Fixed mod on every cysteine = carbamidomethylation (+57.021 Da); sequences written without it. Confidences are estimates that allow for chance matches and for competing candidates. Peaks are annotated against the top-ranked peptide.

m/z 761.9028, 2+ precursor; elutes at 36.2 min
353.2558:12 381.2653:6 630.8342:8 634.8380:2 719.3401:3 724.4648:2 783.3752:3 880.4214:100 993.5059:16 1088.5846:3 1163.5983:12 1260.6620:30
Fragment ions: [(783.3752, "y7"), (880.4214, "y8"), (993.5059, "y9"), (1163.5983, "y11"), (1260.6620, "y12"), (630.8342, "y12²⁺"), (1088.5846, "y10-H2O")]
Top hit: YVPGLIPSTYGAER [0.90]
Chemical formula: C70H107N17O21
Mass error: +5.4 ppm
Matched intensity: 87%
Observed mass: 1521.791 Da

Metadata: Derived from Arabidopsis thaliana. Sample conditions: strain: Col-0; time: 2.5 weeks growth; medium: soil, 16 hour photoperiod. Protein cleavage by trypsin. Instrument of acquisition: Q Exactive.